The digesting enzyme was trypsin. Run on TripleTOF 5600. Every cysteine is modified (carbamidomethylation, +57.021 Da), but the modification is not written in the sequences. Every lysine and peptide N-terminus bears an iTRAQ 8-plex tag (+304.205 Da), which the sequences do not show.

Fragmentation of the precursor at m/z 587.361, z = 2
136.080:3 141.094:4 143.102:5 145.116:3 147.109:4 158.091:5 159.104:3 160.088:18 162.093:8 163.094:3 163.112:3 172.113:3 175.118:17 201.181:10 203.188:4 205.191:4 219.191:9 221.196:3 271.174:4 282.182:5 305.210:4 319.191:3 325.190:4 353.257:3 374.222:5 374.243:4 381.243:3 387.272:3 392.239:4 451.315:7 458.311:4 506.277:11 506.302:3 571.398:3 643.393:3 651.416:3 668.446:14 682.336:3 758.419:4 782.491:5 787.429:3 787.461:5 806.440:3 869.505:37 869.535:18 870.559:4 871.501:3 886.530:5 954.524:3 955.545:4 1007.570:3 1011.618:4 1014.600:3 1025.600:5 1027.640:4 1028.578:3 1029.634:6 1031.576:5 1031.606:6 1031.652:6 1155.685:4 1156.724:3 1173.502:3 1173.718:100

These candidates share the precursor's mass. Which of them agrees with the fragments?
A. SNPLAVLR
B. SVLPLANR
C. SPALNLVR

A, that is, SNPLAVLR.

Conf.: very high, 99%
Annotated peaks: 158.091 is y1-NH3, 175.118 is y1, 271.174 is y2-NH3, 282.182 is int PLA, 325.190 is int NPL, 387.272 is y3, 392.239 is b1, 458.311 is y4, 571.398 is y5, 651.416 is y6-NH3, 668.446 is y6, 782.491 is y7, 787.461 is b5, 869.505 is b6-NH3, 886.530 is b6